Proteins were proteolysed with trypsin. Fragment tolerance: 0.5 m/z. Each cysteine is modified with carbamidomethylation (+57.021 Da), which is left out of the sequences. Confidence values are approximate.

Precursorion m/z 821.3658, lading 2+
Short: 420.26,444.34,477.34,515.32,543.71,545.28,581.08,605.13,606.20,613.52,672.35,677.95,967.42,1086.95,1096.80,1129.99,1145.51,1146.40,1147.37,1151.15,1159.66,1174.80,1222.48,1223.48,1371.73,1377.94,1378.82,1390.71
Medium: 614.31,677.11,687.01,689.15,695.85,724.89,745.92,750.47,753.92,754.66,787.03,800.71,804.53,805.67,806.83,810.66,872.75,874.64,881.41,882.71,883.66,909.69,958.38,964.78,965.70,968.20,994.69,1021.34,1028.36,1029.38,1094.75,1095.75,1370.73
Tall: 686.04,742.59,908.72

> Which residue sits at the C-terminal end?
The residue is lysine (K).

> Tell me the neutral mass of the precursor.
Result 1640.717 Da; calc: (m/z − 1.00728) × 2.

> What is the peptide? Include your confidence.
1. (carb)-DIPNMFMDSAGSVSK, 90%

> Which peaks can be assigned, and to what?
420.26 y4, 477.34 y5, 614.31 b5, 686.04 y13++, 742.59 y14++, 750.47 y8, 874.64 b7-H2O, 881.41 y9, 1028.36 y10, 1029.38 y10 13C, 1094.75 b9, 1095.75 b9 13C, 1222.48 b11, 1223.48 b11 13C, 1370.73 y13, 1371.73 y13 13C, 1390.71 b13-H2O